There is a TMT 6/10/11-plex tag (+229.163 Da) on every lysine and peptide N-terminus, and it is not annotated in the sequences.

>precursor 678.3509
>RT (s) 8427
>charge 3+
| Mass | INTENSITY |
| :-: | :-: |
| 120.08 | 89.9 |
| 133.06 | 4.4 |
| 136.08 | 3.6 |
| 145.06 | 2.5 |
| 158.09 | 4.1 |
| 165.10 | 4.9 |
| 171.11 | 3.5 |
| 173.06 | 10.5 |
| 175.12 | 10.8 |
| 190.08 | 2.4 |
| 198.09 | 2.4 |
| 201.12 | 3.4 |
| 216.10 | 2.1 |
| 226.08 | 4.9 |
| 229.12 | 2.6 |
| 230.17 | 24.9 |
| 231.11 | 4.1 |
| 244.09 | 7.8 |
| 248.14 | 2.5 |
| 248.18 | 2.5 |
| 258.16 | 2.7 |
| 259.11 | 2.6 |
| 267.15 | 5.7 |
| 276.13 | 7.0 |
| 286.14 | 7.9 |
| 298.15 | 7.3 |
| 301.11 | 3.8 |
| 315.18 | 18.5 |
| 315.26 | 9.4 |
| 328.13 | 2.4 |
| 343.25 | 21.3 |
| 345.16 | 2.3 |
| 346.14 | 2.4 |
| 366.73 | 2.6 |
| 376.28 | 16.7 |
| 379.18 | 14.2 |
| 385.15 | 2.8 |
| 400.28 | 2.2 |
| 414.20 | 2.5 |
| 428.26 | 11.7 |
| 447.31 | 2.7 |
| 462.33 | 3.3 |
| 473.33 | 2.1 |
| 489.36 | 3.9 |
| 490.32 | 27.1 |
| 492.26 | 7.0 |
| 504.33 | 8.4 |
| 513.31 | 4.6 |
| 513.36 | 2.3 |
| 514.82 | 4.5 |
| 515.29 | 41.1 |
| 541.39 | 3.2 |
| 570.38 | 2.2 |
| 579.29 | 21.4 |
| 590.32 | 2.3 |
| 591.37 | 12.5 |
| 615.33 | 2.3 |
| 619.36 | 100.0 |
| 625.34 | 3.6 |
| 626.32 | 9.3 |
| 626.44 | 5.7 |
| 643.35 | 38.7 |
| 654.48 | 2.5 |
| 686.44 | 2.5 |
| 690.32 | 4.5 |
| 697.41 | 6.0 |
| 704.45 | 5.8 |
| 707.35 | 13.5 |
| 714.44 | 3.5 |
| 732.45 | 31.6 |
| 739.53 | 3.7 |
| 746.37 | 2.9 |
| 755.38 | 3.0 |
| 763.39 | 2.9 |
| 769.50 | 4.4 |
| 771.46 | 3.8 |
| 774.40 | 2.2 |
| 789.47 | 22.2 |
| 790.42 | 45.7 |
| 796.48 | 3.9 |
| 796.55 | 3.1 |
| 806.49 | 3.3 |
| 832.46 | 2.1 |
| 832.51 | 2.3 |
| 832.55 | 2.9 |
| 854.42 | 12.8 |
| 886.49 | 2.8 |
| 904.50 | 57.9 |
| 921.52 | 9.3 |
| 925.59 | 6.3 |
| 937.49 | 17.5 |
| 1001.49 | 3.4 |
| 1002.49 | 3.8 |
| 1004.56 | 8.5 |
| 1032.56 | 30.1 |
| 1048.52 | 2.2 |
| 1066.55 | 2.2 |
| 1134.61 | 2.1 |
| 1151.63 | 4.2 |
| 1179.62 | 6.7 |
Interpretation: LFELGDQFFQSLGM(+15.99)R
Posterior probability: 99%
Modifications: oxidation on M14; Chemical formula: C90[13C]4H142N21[15N]O26S; Error: +0.9 ppm; Matched intensity: 80%; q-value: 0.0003; Protein: Angiotensin-converting enzyme-related protein (Acer, Q9VLJ6); Species: Drosophila melanogaster; Neutral mass: 2032.031 Da
Peak labels:
  120.08 imm F
  145.06 internal GD-CO
  158.09 y(1)-NH3
  171.11 internal LG
  173.06 internal GD
  175.12 y(1)
  198.09 internal QS-H2O
  201.12 internal SL
  216.10 internal QS
  230.17 whole tag
  244.09 internal DQ
  248.14 internal QF-CO
  258.16 y(2)-CH4SO
  276.13 internal QF
  286.14 internal LGD
  301.11 internal GDQ
  315.18 y(3)-CH4SO
  315.26 a(1)
  343.25 b(1)
  379.18 y(3)
  414.20 internal LGDQ
  428.26 y(4)-CH4SO
  462.33 a(2)
  490.32 b(2)
  492.26 y(4)
  515.29 y(5)-CH4SO
  579.29 y(5)
  591.37 a(3)
  619.36 b(3)
  643.35 y(6)-CH4SO
  690.32 y(6)-NH3
  704.45 a(4)
  707.35 y(6)
  714.44 b(4)-H2O
  732.45 b(4)
  771.46 b(5)-H2O
  789.47 b(5)
  790.42 y(7)-CH4SO
  854.42 y(7)
  886.49 b(6)-H2O
  904.50 b(6)
  937.49 y(8)-CH4SO
  1001.49 y(8)
  1002.49 y(8) 13C
  1004.56 a(7)
  1032.56 b(7)
  1151.63 a(8)
  1179.62 b(8)

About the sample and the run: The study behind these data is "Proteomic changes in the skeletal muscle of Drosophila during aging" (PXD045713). organism=Drosophila melanogaster. The sample: run type: fraction series; strain: w1118; material: thorax (skeletal muscle), male; mixed conditions: age 1 week and 8 weeks; fraction: 14. Protease: trypsin. Fragmentation: HCD; instrument: Orbitrap Fusion.